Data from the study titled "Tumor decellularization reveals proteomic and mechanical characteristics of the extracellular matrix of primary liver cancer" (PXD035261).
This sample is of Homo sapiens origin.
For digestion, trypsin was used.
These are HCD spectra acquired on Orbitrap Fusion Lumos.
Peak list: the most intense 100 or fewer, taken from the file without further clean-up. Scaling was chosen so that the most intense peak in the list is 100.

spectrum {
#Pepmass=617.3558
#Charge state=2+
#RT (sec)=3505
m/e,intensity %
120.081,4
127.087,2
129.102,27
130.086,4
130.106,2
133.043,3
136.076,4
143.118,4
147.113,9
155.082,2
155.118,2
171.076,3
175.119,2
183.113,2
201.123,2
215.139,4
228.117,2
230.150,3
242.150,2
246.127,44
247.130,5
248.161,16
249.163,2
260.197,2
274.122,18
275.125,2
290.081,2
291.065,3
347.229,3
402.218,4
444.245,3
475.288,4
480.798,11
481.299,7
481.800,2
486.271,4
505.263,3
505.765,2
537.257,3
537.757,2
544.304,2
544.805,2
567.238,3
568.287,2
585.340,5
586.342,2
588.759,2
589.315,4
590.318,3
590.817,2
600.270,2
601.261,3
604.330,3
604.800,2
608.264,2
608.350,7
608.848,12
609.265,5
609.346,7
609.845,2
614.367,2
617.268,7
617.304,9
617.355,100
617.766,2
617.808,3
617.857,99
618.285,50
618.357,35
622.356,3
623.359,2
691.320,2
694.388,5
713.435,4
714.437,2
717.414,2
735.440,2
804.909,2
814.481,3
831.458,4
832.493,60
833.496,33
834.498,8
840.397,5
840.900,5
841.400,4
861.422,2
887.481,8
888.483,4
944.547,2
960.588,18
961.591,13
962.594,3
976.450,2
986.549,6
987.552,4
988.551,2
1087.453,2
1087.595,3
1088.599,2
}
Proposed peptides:
#1 C[Carbamidomethyl]IKPLFGAVTK, secure, 99%
Formula: C57H96N14O14S
Mass error: +1.6 ppm
Share of listed intensity explained: 76%
Backbone bonds with an ion: 8 of 10
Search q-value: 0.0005
Precursor neutral mass: 1232.697 Da
Termini: one end was not made by the enzyme
Assigned peaks: 147.113 (y_1), 248.161 (y_2), 347.229 (y_3), 475.288 (y_5), 622.356 (y_6), 735.440 (y_7), 832.493 (y_8), 960.588 (y_9), 480.798 (y_9++), 274.122 (b_2), 402.218 (b_3), 887.481 (b_8), 444.245 (b_8++), 986.549 (b_9), 1087.595 (b_10), 544.304 (b_10++), 129.102 (y_1-H2O), 130.086 (y_1-NH3), 230.150 (y_2-H2O), 814.481 (y_8-H2O), 133.043 (a_1), 246.127 (a_2), 608.350 (p-H2O++), 608.848 (p-NH3++), 617.355 (p++), 183.113 (int VT-H2O), 201.123 (int VT), 486.271 (int PLFGA), 585.340 (int PLFGAV), 120.081 (imm F), 130.106 (y_1-H2O isotope), 247.130 (a_2 isotope), 249.163 (y_2 isotope), 275.125 (b_2 isotope), 481.299 (y_9++ isotope), 481.800 (y_9++ 2nd isotope), 544.805 (b_10++ isotope), 586.342 (int PLFGAV isotope), 609.346 (p-NH3++ isotope), 609.845 (p-NH3++ 2nd isotope), 617.857 (p++ isotope), 618.357 (p++ 2nd isotope), 623.359 (y_6 isotope), 833.496 (y_8 isotope), 834.498 (y_8 2nd isotope), 888.483 (b_8 isotope), 961.591 (y_9 isotope), 962.594 (y_9 2nd isotope), 987.552 (b_9 isotope), 988.551 (b_9 2nd isotope), 1088.599 (b_10 isotope)